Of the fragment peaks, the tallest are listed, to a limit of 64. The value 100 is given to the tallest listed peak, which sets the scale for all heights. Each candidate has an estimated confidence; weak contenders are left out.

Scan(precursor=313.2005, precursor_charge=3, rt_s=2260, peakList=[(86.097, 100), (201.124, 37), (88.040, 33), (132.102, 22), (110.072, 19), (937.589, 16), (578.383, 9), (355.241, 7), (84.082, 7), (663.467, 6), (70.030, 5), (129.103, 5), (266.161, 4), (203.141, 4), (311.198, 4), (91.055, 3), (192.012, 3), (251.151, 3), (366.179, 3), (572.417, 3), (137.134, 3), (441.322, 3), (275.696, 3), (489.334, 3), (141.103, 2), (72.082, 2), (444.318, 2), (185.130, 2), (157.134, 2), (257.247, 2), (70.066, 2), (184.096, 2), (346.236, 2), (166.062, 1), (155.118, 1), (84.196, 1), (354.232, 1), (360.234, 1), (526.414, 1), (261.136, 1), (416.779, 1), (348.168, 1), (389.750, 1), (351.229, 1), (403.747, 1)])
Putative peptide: DIHKKIAL (99%)
Monoisotopic mass: 936.5757 Da | Precursor error: +4.3 ppm | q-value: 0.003 | Source protein: Dystroglycan 1 (DAG1, Q14118) | Residues: 622-629 | Observed mass: 936.580 Da | Stretches of unproven order: D1-I2, K5-I6
Peak assignments:
| m/z | ion |
|---|---|
| 84.082 | immonium K-NH3 |
| 86.097 | immonium L/I |
| 88.040 | a1+ |
| 110.072 | immonium H |
| 132.102 | y1+ |
| 185.130 | y2-H2O+ |
| 201.124 | a2+ |
| 203.141 | y2+ |
| 251.151 | internal-IH |
| 266.161 | internal-HK |
| 348.168 | b3-H2O+ |
| 355.241 | y6++ |
| 366.179 | b3+ |
| 403.747 | b7++ |
| 441.322 | internal-KKIA |
| 444.318 | y4+ |
| 572.417 | y5+ |
| 937.589 | parent+ |

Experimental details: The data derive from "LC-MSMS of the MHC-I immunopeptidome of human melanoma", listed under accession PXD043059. The sample is from Homo sapiens. Sample details: extract: MHC class I immunoprecipitated peptides. No protease was added before measurement. Recorded on orbitrap.